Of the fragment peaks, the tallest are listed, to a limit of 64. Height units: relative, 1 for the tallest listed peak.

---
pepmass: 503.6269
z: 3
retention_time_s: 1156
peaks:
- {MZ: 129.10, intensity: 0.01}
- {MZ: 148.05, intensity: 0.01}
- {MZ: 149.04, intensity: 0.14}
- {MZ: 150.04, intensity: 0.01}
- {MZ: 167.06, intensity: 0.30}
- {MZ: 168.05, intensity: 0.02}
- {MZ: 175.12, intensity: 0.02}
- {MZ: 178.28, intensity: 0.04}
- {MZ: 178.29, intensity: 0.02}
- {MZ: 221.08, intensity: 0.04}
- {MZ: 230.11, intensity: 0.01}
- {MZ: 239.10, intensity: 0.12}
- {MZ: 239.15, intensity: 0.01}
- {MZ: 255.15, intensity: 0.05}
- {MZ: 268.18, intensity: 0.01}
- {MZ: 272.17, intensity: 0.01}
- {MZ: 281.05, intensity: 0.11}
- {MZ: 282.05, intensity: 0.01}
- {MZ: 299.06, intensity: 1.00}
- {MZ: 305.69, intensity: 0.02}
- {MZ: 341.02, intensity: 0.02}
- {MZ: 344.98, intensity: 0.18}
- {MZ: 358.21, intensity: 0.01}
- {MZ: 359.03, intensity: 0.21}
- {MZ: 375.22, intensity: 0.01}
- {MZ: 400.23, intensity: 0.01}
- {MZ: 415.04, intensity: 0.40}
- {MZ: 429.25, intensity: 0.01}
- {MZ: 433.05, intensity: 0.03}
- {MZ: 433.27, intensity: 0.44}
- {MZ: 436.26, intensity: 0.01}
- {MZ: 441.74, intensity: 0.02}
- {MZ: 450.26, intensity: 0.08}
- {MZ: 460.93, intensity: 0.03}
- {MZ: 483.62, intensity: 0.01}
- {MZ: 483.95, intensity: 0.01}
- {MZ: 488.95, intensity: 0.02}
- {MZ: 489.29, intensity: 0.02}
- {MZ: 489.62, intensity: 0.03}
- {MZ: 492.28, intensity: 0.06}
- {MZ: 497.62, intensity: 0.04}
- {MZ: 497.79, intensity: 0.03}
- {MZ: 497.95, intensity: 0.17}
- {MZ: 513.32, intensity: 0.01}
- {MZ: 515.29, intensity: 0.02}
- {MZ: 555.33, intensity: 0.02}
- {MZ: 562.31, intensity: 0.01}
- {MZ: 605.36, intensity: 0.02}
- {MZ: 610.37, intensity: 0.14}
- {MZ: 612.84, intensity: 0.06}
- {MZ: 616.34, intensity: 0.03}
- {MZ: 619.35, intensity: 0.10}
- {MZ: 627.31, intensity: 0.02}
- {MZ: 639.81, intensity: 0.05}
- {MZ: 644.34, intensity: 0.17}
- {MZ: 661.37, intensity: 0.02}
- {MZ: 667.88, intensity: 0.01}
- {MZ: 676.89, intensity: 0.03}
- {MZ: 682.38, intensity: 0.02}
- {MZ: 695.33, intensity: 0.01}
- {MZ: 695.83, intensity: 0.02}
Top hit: KRTEEVRPLQPR (99%)
Modified residues: none
Formula: C64H113N23O19
Theoretical neutral mass: 1507.8583 Da
Precursor mass error: +0.4 ppm
Share of listed intensity explained: 34%
Bond coverage: 10 of 11
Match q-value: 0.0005
Stretches of unproven order: V6-R7
Fragment matches: 433.27 = y7^2+ | 497.95 = precursor-17^3+ | 644.34 = b5 | 610.37 = y5 | 619.35 = b10^2+ | 450.26 = b7^2+ | 612.84 = y10^2+ | 255.15 = y2-17 | 497.62 = precursor-18^3+ | 497.79 = y8^2+ | 616.34 = a5 | 460.93 = y11^3+ | 441.74 = b7-17^2+ | 515.29 = b4 | 682.38 = y11-17^2+ | 175.12 = y1 | 305.69 = y5^2+ | 555.33 = b9^2+ | 627.31 = b5-17 | 562.31 = y9^2+ | 667.88 = b11^2+ | 513.32 = y4 | 268.18 = b2-17 | 272.17 = y2 | 375.22 = y6-17^2+ | 400.23 = y3

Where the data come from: organism=Escherichia coli. Recorded for this sample: run type: fraction series; strain: K12; material: affinity pull-down eluate from cell lysate; genotype: SPA-tagged rpoB; treatment: anti-FLAG pull-down, bait RpoB; extract: sulfo-SDA crosslinked tryptic peptides, peptide size exclusion fraction; fraction: SEC fraction 11. The proteins underwent trypsin digestion. Instrument = Orbitrap Fusion Lumos.